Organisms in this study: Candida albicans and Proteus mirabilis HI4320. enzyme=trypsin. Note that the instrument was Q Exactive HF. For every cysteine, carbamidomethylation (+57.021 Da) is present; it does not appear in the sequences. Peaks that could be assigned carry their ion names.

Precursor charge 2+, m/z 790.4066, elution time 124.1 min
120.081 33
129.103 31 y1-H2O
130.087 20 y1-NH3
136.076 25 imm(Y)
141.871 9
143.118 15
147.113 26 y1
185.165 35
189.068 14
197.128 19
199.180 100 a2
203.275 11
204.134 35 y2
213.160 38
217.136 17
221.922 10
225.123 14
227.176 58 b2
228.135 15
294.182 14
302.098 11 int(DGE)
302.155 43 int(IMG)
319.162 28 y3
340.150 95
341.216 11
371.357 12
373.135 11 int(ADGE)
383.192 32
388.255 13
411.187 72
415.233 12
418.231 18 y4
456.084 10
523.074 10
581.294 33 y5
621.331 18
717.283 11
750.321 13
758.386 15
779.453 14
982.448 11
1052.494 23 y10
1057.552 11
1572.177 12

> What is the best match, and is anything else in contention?
LIMGIADGEVYVDGK
Assignment confidence: 99%

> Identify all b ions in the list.
b2.

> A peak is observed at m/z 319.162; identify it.
m/z 319.162 corresponds to y3, i.e. the last 3 residues (DGK), charge 1+.

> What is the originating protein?
3-hydroxydecanoyl-[acyl-carrier-protein] dehydratase (fabA, B4EVD3, Proteus mirabilis), residues 139 to 153.

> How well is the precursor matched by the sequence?
The theoretical m/z is 790.4054, which gives an error of +1.5 ppm.